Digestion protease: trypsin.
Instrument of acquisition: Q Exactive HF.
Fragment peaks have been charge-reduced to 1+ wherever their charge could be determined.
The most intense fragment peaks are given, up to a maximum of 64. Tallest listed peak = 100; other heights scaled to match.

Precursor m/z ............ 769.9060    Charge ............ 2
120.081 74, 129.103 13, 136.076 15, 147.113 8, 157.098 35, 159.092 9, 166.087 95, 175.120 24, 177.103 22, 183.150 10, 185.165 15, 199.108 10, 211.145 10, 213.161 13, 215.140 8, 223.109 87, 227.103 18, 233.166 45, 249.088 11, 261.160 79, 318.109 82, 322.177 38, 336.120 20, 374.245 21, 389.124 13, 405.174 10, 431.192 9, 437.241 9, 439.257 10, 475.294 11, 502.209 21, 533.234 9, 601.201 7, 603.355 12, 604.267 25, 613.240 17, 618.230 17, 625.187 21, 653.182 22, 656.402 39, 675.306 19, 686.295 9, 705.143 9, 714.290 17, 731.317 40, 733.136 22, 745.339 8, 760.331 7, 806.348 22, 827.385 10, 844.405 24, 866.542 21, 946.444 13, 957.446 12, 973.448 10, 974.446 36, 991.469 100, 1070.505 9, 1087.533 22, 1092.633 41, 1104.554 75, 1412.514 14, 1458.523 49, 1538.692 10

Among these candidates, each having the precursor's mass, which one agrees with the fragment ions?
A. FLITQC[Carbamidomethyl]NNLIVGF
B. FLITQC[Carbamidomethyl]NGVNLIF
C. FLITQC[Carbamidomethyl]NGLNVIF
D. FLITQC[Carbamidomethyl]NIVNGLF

Option A. How many b and y ions does each candidate match? 9 for A, 5 for B, 5 for C and 5 for D.

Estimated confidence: 99%
Annotated peaks:
991.469	b8
166.087	y1
223.109	y2
261.160	b2
1104.554	b9
120.081	Imm-F
233.166	a2
322.177	y3
974.446	b8-NH3
157.098	int. VG
1087.533	b9-NH3
502.209	int. C[Carbamidomethyl]NNL
374.245	b3
185.165	int. IV-CO
129.103	int. VG-CO
389.124	int. C[Carbamidomethyl]NN
213.161	int. IV
603.355	b5
475.294	b4
215.140	int. IT